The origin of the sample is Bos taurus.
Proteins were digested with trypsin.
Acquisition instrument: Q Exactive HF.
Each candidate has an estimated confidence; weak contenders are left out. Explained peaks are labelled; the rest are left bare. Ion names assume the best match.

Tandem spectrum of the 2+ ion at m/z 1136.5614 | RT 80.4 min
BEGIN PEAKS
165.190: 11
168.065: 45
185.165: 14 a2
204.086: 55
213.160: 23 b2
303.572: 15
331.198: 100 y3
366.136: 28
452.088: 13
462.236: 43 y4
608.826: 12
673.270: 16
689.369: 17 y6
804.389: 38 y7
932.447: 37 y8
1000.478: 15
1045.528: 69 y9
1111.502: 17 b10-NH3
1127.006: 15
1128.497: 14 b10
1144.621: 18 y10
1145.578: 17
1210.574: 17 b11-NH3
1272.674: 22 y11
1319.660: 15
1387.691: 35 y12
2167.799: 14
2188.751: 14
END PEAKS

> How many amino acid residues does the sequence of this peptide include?
Its length is 20 residues.

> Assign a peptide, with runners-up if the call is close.
VLENNSDLDQVLQDVQMPSK
P(correct): 99%
Lower-ranked matches: none

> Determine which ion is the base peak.
Peak at m/z 331.198, assigned y3: the last 3 residues (PSK), charge 1+.